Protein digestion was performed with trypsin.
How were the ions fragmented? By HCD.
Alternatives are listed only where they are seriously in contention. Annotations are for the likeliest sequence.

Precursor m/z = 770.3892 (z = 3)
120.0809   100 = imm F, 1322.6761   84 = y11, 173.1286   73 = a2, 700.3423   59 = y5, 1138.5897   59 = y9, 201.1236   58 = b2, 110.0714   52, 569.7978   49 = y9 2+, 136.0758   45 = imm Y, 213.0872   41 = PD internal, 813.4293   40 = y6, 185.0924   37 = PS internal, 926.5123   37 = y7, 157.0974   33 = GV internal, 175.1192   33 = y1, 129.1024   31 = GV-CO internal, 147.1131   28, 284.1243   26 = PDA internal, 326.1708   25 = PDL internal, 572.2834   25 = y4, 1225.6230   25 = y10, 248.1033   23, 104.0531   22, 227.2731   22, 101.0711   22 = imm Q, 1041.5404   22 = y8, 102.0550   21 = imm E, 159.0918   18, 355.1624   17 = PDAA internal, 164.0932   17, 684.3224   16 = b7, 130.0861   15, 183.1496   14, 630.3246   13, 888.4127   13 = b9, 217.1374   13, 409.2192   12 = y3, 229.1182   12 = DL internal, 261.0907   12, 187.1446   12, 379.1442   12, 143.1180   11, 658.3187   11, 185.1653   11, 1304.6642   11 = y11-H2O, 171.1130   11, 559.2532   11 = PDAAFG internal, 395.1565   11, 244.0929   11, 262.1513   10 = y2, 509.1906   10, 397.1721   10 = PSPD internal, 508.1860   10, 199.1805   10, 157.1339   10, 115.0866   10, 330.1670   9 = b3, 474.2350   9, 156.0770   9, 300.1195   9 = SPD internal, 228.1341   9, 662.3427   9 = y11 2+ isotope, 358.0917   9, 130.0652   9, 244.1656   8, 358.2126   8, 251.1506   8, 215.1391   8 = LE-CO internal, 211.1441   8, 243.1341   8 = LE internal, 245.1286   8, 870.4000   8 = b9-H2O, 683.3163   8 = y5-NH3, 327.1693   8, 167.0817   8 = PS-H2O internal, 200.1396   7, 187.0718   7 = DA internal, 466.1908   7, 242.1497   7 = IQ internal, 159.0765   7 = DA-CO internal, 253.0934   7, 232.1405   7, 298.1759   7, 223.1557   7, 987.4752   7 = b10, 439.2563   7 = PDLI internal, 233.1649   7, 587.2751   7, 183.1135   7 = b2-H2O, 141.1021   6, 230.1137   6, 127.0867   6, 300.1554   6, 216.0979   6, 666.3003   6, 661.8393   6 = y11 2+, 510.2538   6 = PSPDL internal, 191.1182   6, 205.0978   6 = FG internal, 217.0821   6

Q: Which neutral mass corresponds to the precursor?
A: In daltons, 2308.146, from (m/z − 1.00728) × 3.

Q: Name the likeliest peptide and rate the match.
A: SLEPDAAFGVPSPDLIQYFSR 0.99

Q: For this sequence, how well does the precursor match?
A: A theoretical m/z of 770.3865 puts the error at +3.6 ppm.

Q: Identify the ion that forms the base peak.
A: Ion: imm F. m/z: 120.0809. Corresponds to the immonium ion of phenylalanine.